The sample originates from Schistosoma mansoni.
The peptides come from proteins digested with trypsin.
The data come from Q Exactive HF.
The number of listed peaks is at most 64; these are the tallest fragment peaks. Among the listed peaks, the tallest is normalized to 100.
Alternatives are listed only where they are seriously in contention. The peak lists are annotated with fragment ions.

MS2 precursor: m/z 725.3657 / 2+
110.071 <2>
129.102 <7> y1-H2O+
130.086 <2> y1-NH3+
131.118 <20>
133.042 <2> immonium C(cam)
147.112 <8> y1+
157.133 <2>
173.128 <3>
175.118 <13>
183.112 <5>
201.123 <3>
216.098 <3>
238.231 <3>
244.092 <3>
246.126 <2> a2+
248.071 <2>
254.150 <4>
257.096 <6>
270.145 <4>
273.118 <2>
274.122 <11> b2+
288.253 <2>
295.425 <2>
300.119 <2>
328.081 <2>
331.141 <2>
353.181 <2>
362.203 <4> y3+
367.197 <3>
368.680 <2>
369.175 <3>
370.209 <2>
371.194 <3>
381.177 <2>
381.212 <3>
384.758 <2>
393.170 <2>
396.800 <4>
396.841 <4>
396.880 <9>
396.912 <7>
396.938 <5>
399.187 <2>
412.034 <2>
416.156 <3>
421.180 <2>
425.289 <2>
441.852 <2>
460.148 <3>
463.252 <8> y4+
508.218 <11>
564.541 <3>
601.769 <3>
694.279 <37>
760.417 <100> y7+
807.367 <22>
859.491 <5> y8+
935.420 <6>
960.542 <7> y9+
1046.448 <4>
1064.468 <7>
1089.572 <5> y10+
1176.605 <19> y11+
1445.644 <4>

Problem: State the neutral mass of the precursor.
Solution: The value is 1448.717 Da, the product of (m/z − 1.00728) and 2.

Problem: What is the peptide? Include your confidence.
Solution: LC[Carbamidomethyl]SETVPSITSQK, 99%
Another precursor seems to contribute: LSANEQLGESMDR (2+, m/z 725.33): 175.118 = y1+ | 201.123 = b2+ | 508.218 = y4+ | 694.279 = y6+ | 807.367 = y7+ | 935.420 = y8+ | 1064.468 = y9+